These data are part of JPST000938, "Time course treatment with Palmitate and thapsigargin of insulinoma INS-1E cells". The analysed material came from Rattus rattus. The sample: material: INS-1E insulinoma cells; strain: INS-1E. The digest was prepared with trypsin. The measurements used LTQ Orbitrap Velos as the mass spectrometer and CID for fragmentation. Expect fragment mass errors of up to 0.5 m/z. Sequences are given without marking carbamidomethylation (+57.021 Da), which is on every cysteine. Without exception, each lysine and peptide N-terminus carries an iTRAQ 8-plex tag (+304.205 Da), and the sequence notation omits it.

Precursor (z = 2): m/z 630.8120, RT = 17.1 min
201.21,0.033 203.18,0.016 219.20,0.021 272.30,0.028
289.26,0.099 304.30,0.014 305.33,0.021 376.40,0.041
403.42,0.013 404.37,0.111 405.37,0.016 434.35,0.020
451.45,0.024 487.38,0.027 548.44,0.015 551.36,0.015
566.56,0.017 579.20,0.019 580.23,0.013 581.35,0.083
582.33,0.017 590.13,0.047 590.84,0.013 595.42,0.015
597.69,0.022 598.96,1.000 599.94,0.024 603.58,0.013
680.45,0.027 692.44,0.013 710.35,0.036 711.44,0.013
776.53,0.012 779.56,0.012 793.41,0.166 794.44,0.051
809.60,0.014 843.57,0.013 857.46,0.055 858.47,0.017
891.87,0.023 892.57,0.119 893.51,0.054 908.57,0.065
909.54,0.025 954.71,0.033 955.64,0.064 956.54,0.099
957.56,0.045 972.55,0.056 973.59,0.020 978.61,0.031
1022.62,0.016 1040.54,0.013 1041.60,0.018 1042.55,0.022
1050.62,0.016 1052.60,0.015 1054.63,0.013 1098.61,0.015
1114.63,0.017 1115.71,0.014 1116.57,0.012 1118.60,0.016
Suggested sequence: VM[Oxidation]EYENR
Confidence: high
Chemical formula: C46[13C]7H85N14[15N]O18S; Calculated monoisotopic mass: 1259.6123 Da; Bonds covered: 4 of 6; Observed mass: 1259.609 Da
Identified fragments:
201.21,0.033(unknown) 203.18,0.016(unknown) 219.20,0.021(unknown) 272.30,0.028(y2-NH3)
289.26,0.099(y2) 304.30,0.014(unknown) 305.33,0.021(unknown) 376.40,0.041(a1)
403.42,0.013(unknown) 404.37,0.111(b1) 405.37,0.016(b1+i) 434.35,0.020(unknown)
451.45,0.024(unknown) 487.38,0.027(unknown) 548.44,0.015(unknown) 551.36,0.015(unknown)
566.56,0.017(unknown) 579.20,0.019(unknown) 580.23,0.013(unknown) 581.35,0.083(y4)
582.33,0.017(y4+i) 590.13,0.047(unknown) 590.84,0.013(unknown) 595.42,0.015(unknown)
597.69,0.022(unknown) 598.96,1.000(unknown) 599.94,0.024(unknown) 603.58,0.013(unknown)
680.45,0.027(b3) 692.44,0.013(unknown) 710.35,0.036(y5) 711.44,0.013(y5+i)
776.53,0.012(unknown) 779.56,0.012(unknown) 793.41,0.166(unknown) 794.44,0.051(unknown)
809.60,0.014(unknown) 843.57,0.013(unknown) 857.46,0.055(y6) 858.47,0.017(y6+i)
891.87,0.023(unknown) 892.57,0.119(unknown) 893.51,0.054(unknown) 908.57,0.065(unknown)
909.54,0.025(unknown) 954.71,0.033(unknown) 955.64,0.064(unknown) 956.54,0.099(unknown)
957.56,0.045(unknown) 972.55,0.056(b5) 973.59,0.020(b5+i) 978.61,0.031(unknown)
1022.62,0.016(unknown) 1040.54,0.013(unknown) 1041.60,0.018(unknown) 1042.55,0.022(unknown)
1050.62,0.016(unknown) 1052.60,0.015(unknown) 1054.63,0.013(unknown) 1098.61,0.015(unknown)
1114.63,0.017(unknown) 1115.71,0.014(unknown) 1116.57,0.012(unknown) 1118.60,0.016(unknown)